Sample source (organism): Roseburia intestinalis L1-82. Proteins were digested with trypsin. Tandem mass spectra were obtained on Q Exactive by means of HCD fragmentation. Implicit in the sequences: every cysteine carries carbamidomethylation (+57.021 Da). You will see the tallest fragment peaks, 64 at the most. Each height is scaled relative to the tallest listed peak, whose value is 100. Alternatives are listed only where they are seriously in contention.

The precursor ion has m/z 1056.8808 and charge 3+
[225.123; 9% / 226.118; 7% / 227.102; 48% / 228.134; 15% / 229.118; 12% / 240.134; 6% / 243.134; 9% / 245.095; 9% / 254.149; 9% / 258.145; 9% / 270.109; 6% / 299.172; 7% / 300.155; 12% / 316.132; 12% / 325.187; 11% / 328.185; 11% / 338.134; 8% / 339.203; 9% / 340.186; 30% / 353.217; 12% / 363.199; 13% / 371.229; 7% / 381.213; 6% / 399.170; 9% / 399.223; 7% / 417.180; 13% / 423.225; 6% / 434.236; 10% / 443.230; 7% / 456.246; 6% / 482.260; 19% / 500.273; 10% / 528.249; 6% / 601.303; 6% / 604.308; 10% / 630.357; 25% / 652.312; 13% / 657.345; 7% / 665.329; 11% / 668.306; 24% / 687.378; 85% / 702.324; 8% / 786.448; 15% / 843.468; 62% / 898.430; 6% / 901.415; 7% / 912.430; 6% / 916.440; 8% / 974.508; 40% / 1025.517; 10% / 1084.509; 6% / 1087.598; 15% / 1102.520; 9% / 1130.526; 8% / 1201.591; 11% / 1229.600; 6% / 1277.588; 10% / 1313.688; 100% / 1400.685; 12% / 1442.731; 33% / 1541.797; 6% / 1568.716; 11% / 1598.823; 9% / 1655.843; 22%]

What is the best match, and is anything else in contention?
- ELGVTPM[Oxidation]ATWVAGALGGVEPEIMGVGPVASTR (confidence 99%)

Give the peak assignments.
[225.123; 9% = b2-H2O / 226.118; 7% = ? / 227.102; 48% = int. EP / 228.134; 15% = int. VAG / 229.118; 12% = int. VE / 240.134; 6% = int. GVT-H2O / 243.134; 9% = b2 / 245.095; 9% = int. PM[Oxidation] / 254.149; 9% = int. VGP / 258.145; 9% = int. GVT / 270.109; 6% = ? / 299.172; 7% = int. VAGA / 300.155; 12% = b3 / 316.132; 12% = int. PM[Oxidation]A / 325.187; 11% = int. GPVA / 328.185; 11% = ? / 338.134; 8% = ? / 339.203; 9% = ? / 340.186; 30% = int. PEI / 353.217; 12% = int. VGPV / 363.199; 13% = y3 / 371.229; 7% = a4 / 381.213; 6% = b4-H2O / 399.170; 9% = ? / 399.223; 7% = b4 / 417.180; 13% = int. TPM[Oxidation]A / 423.225; 6% = ? / 434.236; 10% = y4 / 443.230; 7% = ? / 456.246; 6% = int. PVAST / 482.260; 19% = b5-H2O / 500.273; 10% = b5 / 528.249; 6% = int. PEIMG / 601.303; 6% = ? / 604.308; 10% = ? / 630.357; 25% = y6 / 652.312; 13% = ? / 657.345; 7% = y13++ / 665.329; 11% = ? / 668.306; 24% = ? / 687.378; 85% = y7 / 702.324; 8% = int. PM[Oxidation]ATWV / 786.448; 15% = y8 / 843.468; 62% = y9 / 898.430; 6% = b9-H2O / 901.415; 7% = ? / 912.430; 6% = ? / 916.440; 8% = b9 / 974.508; 40% = y10 / 1025.517; 10% = ? / 1084.509; 6% = b10-H2O / 1087.598; 15% = y11 / 1102.520; 9% = b10 / 1130.526; 8% = ? / 1201.591; 11% = b11 / 1229.600; 6% = ? / 1277.588; 10% = ? / 1313.688; 100% = y13 / 1400.685; 12% = b14 / 1442.731; 33% = y14 / 1541.797; 6% = y15 / 1568.716; 11% = ? / 1598.823; 9% = y16 / 1655.843; 22% = y17]